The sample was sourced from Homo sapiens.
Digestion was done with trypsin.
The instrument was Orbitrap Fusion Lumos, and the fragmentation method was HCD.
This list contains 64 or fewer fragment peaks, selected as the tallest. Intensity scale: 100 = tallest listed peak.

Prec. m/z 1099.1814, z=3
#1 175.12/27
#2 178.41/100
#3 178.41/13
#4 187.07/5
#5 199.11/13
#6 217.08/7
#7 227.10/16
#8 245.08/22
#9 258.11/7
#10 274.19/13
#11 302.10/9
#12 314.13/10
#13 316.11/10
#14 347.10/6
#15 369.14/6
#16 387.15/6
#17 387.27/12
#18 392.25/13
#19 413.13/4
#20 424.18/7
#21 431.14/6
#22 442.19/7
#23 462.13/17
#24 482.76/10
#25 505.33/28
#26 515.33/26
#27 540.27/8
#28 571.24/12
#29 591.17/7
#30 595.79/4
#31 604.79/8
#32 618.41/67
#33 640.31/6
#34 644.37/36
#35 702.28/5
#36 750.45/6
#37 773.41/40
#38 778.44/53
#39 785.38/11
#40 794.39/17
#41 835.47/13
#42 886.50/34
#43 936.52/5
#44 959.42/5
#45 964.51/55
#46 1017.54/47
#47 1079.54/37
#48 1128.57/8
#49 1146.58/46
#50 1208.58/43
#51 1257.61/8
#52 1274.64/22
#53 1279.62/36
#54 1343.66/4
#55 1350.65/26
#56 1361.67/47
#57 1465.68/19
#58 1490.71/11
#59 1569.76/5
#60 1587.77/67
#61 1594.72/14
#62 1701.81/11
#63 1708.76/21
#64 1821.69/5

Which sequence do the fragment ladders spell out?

Converting the precursor at m/z 1099.1814 (3+) to neutral mass gives 3294.522 Da.

y ions: C-terminus first, starting mass water plus a proton (19.018):
y1 175.12: +156.10 = R
y2 274.19: +99.07 = V
y3 387.27: +113.08 = L/I
y4 515.33: +128.06 = Q
y5 644.37: +129.04 = E
y6 773.41: +129.04 = E
y7 886.50: +113.09 = L/I
y8 1017.54: +131.04 = M
y9 1146.58: +129.04 = E
y10 1274.64: +128.06 = Q
y11 1361.67: +87.03 = S
y12 1490.71: +129.04 = E
y13 1587.77: +97.06 = P
y14 1701.81: +114.04 = N
Beyond the last y ion, up to the whole peptide (MH+): 1593.72 = an unresolved gap

b ions: N-terminus first, starting mass one proton (1.007):
b1 392.25: +391.24 = S with the terminal +304.21
b2 505.33: +113.08 = L/I
b3 618.41: +113.08 = L/I
b4 778.44: +160.03 = C(+57.02)
b5 835.47: +57.03 = G
b6 964.51: +129.04 = E
b7 1079.54: +115.03 = D
b8 1208.58: +129.04 = E
b9 1279.62: +71.04 = A
b10 1350.65: +71.03 = A
b11 1465.68: +115.03 = D
b12 1594.72: +129.04 = E
b13 1708.76: +114.04 = N

Spectrum assigned to (tmtpro)-SLLC(cam)GEDEAADENPESQEMLEEQLVR (calc. 3294.519 Da). Caveat: nothing in these steps tells L from I.

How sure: 99%
Fragment assignments: y1 +R (175.12), y2 +V (274.19), y3 +L (387.27), y4 +Q (515.33), y5 +E (644.37), y6 +E (773.41), y7 +L (886.50), y8 +M (1017.54), y9 +E (1146.58), y10 +Q (1274.64), y11 +S (1361.67), y12 +E (1490.71), y13 +P (1587.77), y13++ (794.39), y14 +N (1701.81), b1 +(tmtpro)-S (392.25), b2 +L (505.33), b3 +L (618.41), b4 +C(cam) (778.44), b5 +G (835.47), b6 +E (964.51), b7 +D (1079.54), b8 +E (1208.58), b9 +A (1279.62), b10 +A (1350.65), b11 +D (1465.68), b12 +E (1594.72), b13 +N (1708.76), y9-H2O (1128.57), y10-NH3 (1257.61), y11-H2O (1343.66), y13-H2O (1569.76), y13-H2O++ (785.38), a4 (750.45), a6 (936.52), GE internal (187.07), PE-CO internal (199.11), ES internal (217.08), PE internal (227.10), ED internal (245.08), QE internal (258.11), GED internal (302.10), PES internal (314.13), DEA internal (316.11), C(cam)GE internal (347.10), EEQ-H2O internal (369.14), EEQ internal (387.15), GEDE internal (431.14), PESQ internal (442.19), C(cam)GED internal (462.13), PESQE internal (571.24), PESQEM internal (702.28)